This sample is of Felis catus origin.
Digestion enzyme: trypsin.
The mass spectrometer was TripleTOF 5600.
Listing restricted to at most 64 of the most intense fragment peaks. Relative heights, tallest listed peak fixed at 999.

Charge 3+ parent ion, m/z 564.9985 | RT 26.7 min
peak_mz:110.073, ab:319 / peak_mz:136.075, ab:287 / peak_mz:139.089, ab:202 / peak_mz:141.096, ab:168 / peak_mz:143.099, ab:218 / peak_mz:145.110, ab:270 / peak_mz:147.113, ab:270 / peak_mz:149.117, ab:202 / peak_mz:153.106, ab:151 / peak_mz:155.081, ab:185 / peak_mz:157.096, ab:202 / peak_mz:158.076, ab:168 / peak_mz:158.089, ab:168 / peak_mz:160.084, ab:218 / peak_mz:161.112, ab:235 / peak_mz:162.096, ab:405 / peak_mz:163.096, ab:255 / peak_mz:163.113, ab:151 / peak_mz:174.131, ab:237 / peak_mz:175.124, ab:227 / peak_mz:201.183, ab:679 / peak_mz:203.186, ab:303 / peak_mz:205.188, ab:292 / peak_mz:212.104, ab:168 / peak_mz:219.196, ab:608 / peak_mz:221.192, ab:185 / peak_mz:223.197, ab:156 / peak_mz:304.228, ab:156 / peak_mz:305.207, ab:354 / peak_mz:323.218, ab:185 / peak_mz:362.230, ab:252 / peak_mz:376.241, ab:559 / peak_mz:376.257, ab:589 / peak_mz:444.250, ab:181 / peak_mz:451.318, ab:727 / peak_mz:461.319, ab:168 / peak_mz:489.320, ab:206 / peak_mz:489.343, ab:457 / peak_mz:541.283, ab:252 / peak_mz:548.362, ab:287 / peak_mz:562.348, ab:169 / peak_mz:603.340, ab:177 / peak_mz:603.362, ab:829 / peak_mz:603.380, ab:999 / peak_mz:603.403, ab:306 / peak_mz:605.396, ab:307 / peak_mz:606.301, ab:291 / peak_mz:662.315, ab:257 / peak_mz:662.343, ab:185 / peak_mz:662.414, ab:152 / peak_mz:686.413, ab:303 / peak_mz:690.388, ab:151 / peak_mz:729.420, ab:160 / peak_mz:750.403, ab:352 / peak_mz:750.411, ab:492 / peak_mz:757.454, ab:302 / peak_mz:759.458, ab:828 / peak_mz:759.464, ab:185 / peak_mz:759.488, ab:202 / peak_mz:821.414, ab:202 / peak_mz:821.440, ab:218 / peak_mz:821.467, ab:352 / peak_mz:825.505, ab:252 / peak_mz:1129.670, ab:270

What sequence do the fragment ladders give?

The precursor appears at m/z 564.9985 with charge 3+; its neutral mass is 1691.974 Da.

y series, read from the C-terminus, starting from water plus a proton (19.018):
y1 451.318: +432.300 = K(+304.21)
y2 548.362: +97.044 = P
y3 605.396: +57.034 = G
y4 662.414: +57.018 = G
y5 759.464: +97.050 = P
The last y ion falls 933.52 short of MH+, which corresponds to an unresolved gap

b ladder, starting at 1.007 for a proton, read from the N-terminus:
b1 376.257: +375.250 = A with the terminal +304.21
b2 489.343: +113.086 = L/I
b3 603.380: +114.037 = N
b4 750.411: +147.031 = M(+15.99)
b5 821.440: +71.029 = A

b 821.440 plus y 759.464 differs from the neutral mass plus two protons by 113.08 = L/I

Spectrum assigned to (+304.21)-ALNM(+15.99)AIPGGPK(+304.21) (calc. 1691.985 Da). Note that the steps do not separate L from I.

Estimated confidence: 99%
Assignments:
internal-PGG 212.10
b1 376.26
y1 451.32
b2 489.34
y2 548.36
b3 603.38
y3 605.40
y4 662.41
b4-CH4SO 686.41
b4 750.41
b5-CH4SO 757.45
y5 759.46
b5 821.44